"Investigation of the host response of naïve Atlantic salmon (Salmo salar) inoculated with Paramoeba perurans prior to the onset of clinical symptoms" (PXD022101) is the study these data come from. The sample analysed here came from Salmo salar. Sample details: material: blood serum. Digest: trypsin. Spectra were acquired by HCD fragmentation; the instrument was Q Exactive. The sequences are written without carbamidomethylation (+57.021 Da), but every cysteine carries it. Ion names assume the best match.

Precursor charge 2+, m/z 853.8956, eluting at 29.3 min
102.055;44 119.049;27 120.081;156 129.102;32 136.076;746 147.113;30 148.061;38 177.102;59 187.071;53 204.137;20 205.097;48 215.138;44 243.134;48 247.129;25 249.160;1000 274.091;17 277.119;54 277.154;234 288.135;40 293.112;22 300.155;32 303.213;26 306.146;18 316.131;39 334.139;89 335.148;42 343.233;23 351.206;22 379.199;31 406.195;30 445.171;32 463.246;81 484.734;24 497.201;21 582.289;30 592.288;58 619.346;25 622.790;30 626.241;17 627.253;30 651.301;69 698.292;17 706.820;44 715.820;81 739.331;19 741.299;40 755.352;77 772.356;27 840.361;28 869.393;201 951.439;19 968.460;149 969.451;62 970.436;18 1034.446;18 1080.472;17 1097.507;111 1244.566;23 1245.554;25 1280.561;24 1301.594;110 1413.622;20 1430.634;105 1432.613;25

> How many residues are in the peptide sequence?
13 residues.

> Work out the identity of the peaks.
147.113 y1 +K
303.213 y2 +R
463.246 y3 +C
592.288 y4 +E
755.352 y5 +Y
869.393 y6 +N
968.460 y7 +V
484.734 y7^2
1097.507 y8 +E
622.790 y9^2 +F
1301.594 y10 +G
651.301 y10^2
1430.634 y11 +E
715.820 y11^2
772.356 y12^2 +I
277.154 b2 +YI
406.195 b3 +E
739.331 b6 +GFE
129.102 y1-H2O
951.439 y7-NH3
1080.472 y8-NH3
1413.622 y11-NH3
706.820 y11-H2O^2
249.160 a2
177.102 GF-CO internal
187.071 EG internal
205.097 GF internal
215.138 IE-CO internal
243.134 IE internal
277.119 FE internal
293.112 YE internal
300.155 IEG internal
316.131 EGF-H2O internal
334.139 EGF internal
102.055 E immonium
120.081 F immonium
136.076 Y immonium

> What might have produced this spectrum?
{"YIEGFEVNYECRK": 0.99}

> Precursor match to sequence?
The m/z calculates to 853.8958, so the error is -0.2 ppm.

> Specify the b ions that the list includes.
b2, b3 and b6.

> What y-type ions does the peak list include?
y1, y2, y3, y4, y5, y6, y7, y8, y9, y10, y11 and y12.